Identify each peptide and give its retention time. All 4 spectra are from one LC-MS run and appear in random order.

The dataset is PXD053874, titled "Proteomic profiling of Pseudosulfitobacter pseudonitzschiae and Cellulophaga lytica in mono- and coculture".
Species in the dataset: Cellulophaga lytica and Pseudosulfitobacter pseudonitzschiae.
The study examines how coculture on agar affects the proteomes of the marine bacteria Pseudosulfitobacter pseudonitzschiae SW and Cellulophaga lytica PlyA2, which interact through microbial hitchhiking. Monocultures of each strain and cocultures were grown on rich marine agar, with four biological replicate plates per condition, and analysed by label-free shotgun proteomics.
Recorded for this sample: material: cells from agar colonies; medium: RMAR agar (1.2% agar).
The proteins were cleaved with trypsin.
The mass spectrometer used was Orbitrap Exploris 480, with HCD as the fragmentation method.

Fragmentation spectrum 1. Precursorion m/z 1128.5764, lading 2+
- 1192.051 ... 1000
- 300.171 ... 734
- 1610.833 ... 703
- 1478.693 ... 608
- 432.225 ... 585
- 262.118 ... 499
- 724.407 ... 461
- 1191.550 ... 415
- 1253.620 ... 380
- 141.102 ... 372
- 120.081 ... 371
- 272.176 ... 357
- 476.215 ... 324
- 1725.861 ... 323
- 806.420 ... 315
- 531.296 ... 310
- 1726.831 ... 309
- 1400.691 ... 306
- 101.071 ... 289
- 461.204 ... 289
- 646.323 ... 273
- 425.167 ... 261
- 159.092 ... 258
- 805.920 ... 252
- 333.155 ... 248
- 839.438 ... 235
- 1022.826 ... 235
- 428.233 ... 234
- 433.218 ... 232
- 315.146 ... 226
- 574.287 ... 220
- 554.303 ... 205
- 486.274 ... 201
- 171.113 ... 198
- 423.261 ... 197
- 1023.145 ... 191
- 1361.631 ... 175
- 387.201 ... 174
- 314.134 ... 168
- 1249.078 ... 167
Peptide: VAFNVDPLFNNSVDGLMYIK
Probability correct: 99%
Fragment matches:
m/z 120.08: immonium F
m/z 171.11: b2
m/z 262.12: int(FN)
m/z 300.17: b3-H2O
m/z 333.16: int(AFN)
m/z 423.26: y3
m/z 432.23: b4
m/z 476.22: int(FNVD)
m/z 531.30: b5
m/z 554.30: y4
m/z 646.32: b6
m/z 724.41: y6
m/z 805.92: y14^2+
m/z 806.42: y14^2+ 13C
m/z 839.44: y7
m/z 1253.62: y11
m/z 1400.69: y12
m/z 1610.83: y14
m/z 1725.86: y15
RT: 49.9 min

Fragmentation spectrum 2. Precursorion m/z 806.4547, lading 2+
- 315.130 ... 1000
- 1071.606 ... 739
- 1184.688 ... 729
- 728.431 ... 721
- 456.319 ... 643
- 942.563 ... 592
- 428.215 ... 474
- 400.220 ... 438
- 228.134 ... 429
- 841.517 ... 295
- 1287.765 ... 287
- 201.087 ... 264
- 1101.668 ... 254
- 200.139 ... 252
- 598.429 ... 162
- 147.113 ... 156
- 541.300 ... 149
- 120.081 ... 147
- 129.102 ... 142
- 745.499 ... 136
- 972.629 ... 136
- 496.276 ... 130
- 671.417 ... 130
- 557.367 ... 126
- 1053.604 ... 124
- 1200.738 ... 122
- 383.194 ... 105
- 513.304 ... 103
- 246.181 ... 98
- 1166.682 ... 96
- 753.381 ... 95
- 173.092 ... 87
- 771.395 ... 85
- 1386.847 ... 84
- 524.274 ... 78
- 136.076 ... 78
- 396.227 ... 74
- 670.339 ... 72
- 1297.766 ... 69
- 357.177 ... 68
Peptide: AENILETIGNTPLVK
Probability correct: 99%
Fragment matches:
m/z 129.10: y1-H2O
m/z 147.11: y1
m/z 173.09: a2
m/z 200.14: int(NI-CO)
m/z 201.09: b2
m/z 228.13: int(NI)
m/z 246.18: y2
m/z 315.13: b3
m/z 357.18: int(ENI)
m/z 400.22: a4
m/z 428.22: b4
m/z 456.32: y4
m/z 513.30: a5
m/z 524.27: b5-NH3
m/z 541.30: b5
m/z 557.37: y5
m/z 670.34: b6
m/z 728.43: y7
m/z 753.38: b7-H2O
m/z 771.40: b7
m/z 841.52: y8
m/z 942.56: y9
m/z 1053.60: y10-H2O
m/z 1071.61: y10
m/z 1166.68: y11-H2O
m/z 1184.69: y11
m/z 1297.77: y12
RT: 39.5 min

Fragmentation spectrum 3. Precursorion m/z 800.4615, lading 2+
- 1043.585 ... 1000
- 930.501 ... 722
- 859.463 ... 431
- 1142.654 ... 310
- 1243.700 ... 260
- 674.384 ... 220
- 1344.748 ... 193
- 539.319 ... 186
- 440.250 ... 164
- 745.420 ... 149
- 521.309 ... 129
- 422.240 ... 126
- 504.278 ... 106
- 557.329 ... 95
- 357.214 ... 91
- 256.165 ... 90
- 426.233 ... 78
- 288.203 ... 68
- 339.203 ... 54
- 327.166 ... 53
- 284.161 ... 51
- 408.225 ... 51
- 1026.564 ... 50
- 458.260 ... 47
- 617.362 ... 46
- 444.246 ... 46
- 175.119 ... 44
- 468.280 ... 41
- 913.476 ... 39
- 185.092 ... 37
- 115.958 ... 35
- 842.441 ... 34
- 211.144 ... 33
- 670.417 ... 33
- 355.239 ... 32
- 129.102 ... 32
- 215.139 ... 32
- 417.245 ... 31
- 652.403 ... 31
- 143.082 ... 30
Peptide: AAITTVLANAGLSELR
Probability correct: 99%
Fragment matches:
m/z 143.08: b2
m/z 175.12: y1
m/z 215.14: int(IT)
m/z 256.17: b3
m/z 288.20: y2
m/z 339.20: b4-H2O
m/z 357.21: b4
m/z 417.25: y3
m/z 440.25: b5-H2O
m/z 458.26: b5
m/z 504.28: y4
m/z 539.32: b6-H2O
m/z 557.33: b6
m/z 617.36: y5
m/z 652.40: b7-H2O
m/z 670.42: b7
m/z 674.38: y6
m/z 745.42: y7
m/z 842.44: y8-NH3
m/z 859.46: y8
m/z 913.48: y9-NH3
m/z 930.50: y9
m/z 1026.56: y10-NH3
m/z 1043.59: y10
m/z 1142.65: y11
m/z 1243.70: y12
m/z 1344.75: y13
RT: 40.5 min

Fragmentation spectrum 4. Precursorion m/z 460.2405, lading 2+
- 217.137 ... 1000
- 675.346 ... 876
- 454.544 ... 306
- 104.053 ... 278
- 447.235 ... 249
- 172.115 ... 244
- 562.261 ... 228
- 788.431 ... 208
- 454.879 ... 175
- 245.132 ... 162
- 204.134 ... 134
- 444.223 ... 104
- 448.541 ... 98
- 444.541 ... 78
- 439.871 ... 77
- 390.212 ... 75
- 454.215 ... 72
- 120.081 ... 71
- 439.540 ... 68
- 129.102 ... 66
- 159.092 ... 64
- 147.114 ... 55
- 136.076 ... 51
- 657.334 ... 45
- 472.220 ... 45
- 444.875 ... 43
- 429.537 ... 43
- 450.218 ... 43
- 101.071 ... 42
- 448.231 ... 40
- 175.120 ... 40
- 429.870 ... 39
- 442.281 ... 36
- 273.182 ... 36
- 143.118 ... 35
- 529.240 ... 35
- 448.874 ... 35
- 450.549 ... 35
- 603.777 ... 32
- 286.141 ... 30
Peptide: MILDGWGK
Probability correct: 99%
Fragment matches:
m/z 104.05: immonium M
m/z 129.10: y1-H2O
m/z 147.11: y1
m/z 159.09: immonium W
m/z 204.13: y2
m/z 217.14: a2
m/z 245.13: b2
m/z 286.14: int(LDG)
m/z 390.21: y3
m/z 447.24: y4
m/z 472.22: int(LDGW)
m/z 562.26: y5
m/z 657.33: y6-H2O
m/z 675.35: y6
m/z 788.43: y7
RT: 31.8 min